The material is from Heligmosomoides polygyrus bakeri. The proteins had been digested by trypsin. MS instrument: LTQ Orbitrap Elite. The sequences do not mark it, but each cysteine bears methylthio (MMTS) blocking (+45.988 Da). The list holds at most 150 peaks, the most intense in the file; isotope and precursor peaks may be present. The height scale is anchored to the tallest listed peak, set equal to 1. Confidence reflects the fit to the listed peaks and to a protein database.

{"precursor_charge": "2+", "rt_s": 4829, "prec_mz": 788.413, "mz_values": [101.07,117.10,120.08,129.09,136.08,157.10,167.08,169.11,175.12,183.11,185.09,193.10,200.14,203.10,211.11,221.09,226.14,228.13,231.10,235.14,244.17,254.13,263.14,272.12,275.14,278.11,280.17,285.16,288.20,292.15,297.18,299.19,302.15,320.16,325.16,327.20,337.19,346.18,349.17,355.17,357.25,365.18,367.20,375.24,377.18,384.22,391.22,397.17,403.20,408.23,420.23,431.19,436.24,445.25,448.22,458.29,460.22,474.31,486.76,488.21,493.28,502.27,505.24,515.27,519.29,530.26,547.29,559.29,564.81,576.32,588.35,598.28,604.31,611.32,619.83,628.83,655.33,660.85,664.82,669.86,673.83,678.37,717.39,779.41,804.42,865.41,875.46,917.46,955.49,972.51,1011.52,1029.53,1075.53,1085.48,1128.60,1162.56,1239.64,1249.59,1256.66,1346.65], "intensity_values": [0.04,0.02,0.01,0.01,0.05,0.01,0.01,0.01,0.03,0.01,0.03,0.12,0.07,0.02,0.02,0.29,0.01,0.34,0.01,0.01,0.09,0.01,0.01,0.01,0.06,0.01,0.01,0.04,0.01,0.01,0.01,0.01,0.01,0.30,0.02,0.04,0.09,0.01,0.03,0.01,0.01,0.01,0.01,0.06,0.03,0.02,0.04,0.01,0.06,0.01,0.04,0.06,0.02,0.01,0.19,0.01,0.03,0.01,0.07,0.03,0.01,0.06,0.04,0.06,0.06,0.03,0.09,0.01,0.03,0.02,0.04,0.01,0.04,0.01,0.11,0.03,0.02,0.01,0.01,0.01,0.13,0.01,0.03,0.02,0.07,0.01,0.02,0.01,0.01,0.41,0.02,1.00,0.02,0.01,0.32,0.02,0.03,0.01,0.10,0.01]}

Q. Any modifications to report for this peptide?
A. No reportable modification.

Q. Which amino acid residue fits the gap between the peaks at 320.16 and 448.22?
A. The spacing comes out at 128.06. That corresponds to glutamine (Q), residue mass 128.06.

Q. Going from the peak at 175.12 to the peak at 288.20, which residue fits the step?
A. Observed difference: 113.08. Matching residue: leucine or isoleucine (L/I). Residue mass: 113.08.

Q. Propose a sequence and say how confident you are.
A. GYVQVGPASENVSLR 0.99

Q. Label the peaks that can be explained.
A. [(175.12, "y1"), (288.20, "y2"), (375.24, "y3"), (588.35, "y5"), (717.39, "y6"), (804.42, "y7"), (875.46, "y8"), (972.51, "y9"), (486.76, "y9^2"), (1029.53, "y10"), (515.27, "y10^2"), (1128.60, "y11"), (564.81, "y11^2"), (1256.66, "y12"), (628.83, "y12^2"), (678.37, "y13^2"), (221.09, "b2"), (320.16, "b3"), (448.22, "b4"), (547.29, "b5"), (604.31, "b6"), (955.49, "y9-NH3"), (1011.52, "y10-H2O"), (1239.64, "y12-NH3"), (619.83, "y12-H2O^2"), (669.86, "y13-NH3^2"), (302.15, "b3-H2O"), (431.19, "b4-NH3"), (530.26, "b5-NH3"), (193.10, "a2"), (420.23, "a4"), (519.29, "a5"), (576.32, "a6"), (779.41, "prec-H2O^2"), (157.10, "int VG"), (200.14, "int VQ-CO"), (228.13, "int VQ"), (235.14, "int YV-CO"), (263.14, "int YV"), (285.16, "int QVG"), (327.20, "int VQV"), (384.22, "int VQVG"), (598.28, "int PASENV"), (101.07, "Q immonium"), (136.08, "Y immonium")]

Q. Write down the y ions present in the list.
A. y1, y2, y3, y5, y6, y7, y8, y9, y10, y11, y12 and y13.

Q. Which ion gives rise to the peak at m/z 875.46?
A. m/z 875.46 is labelled y8, which refers to the last 8 residues (ASENVSLR), charge 1+.